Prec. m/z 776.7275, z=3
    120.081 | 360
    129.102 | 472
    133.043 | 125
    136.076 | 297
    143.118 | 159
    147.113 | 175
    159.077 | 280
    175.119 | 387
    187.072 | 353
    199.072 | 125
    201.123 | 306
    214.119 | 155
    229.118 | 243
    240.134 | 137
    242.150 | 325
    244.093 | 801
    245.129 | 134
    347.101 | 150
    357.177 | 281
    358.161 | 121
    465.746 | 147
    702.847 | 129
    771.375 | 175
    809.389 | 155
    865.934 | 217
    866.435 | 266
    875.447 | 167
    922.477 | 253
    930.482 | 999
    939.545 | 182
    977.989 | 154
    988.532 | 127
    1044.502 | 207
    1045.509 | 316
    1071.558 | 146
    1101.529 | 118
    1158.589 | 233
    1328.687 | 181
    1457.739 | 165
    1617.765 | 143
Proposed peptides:
#1 DAGLQLLC[Carbamidomethyl]EGLLDPQC[Carbamidomethyl]RLEK, probability 0.99
Formula: C98H166N28O33S2
Theoretical neutral mass: 2327.1614 Da
Matched intensity: 70%
Cleavages seen: 12 of 19
Organism: Homo sapiens
Precursor neutral mass: 2327.161 Da
Order not shown by the fragments: D1-A2, G10-L11, P14-E19
Labelled peaks: 129.102 -> y1-H2O | 133.043 -> imm. C(cam) | 147.113 -> y1 | 159.077 -> a2 | 187.072 -> b2 | 201.123 -> int(LD-CO) | 229.118 -> int(LD) | 242.150 -> int(LQ) | 244.093 -> b3 | 347.101 -> int(C[Carbamidomethyl]EG) | 357.177 -> b4 | 465.746 -> y7++ | 809.389 -> y13++ | 865.934 -> y14++ | 866.435 -> y14++ isotope | 922.477 -> y15++ | 930.482 -> y7 | 977.989 -> y16-NH3++ | 1045.509 -> y8 | 1071.558 -> y18++ | 1158.589 -> y9 | 1328.687 -> y11 | 1457.739 -> y12 | 1617.765 -> y13

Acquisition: Sample source (organism): Homo sapiens. The fragmentation method was HCD.